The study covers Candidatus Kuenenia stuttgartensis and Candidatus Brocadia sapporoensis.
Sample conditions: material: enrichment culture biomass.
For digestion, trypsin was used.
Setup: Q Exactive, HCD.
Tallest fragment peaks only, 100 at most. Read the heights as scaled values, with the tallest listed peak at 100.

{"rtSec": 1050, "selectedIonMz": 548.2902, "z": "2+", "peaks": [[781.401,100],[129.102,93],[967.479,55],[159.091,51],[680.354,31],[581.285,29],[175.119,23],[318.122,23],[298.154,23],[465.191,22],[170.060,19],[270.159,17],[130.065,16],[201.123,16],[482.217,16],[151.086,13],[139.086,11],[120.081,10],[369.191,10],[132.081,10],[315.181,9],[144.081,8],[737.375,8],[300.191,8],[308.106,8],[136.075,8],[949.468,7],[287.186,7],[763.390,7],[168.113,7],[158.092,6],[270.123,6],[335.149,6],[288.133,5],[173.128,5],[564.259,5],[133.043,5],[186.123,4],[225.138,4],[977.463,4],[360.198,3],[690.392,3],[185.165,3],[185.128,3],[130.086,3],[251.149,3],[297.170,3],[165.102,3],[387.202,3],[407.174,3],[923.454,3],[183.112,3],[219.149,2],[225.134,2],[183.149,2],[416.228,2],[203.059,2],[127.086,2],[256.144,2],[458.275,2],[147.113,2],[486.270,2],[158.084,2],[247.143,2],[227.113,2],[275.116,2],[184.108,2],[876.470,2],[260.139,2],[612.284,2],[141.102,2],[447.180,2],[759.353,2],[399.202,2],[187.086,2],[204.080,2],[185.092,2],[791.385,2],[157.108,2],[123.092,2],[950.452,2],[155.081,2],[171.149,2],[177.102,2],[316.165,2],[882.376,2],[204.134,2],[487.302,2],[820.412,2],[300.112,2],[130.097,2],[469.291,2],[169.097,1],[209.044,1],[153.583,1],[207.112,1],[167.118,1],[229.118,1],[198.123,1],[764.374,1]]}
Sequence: KWTVVFC[+57.0215]R 0.99
Modified residues: carbamidomethylation on C7; Elemental formula: C51H78N14O11S; Monoisotopic mass: 1094.5695 Da; Mass error: -3.4 ppm; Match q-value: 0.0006; Source protein: Nitrite oxidoreductase subunit C (nrxC, Q1PZD4); Location: 262-269; Protein's organism: Kuenenia stuttgartiensis; Measured neutral mass: 1094.566 Da; Stretches of unproven order: none
Marked peaks: 175.12 y1 +R | 335.15 y2 +C[+57.0215] | 482.22 y3 +F | 581.29 y4 +V | 680.35 y5 +V | 781.40 y6 +T | 967.48 y7 +W | 315.18 b2 +KW | 416.23 b3 +T | 157.11 y1-H2O | 158.09 y1-NH3 | 318.12 y2-NH3 | 465.19 y3-NH3 | 564.26 y4-NH3 | 763.39 y6-H2O | 764.37 y6-NH3 | 949.47 y7-H2O | 950.45 y7-NH3 | 297.17 b2-H2O | 298.15 b2-NH3 | 399.20 b3-NH3 | 287.19 a2 | 173.13 internal TV-CO | 183.11 internal TV-H2O | 201.12 internal TV | 219.15 internal VF-CO | 247.14 internal VF | 260.14 internal WT-CO | 270.12 internal WT-H2O | 288.13 internal WT | 300.19 internal TVV | 308.11 internal FC[+57.0215] | 369.19 internal WTV-H2O | 387.20 internal WTV | 407.17 internal VFC[+57.0215] | 486.27 internal WTVV | 120.08 Imm-F | 133.04 Imm-C(cam) | 159.09 Imm-W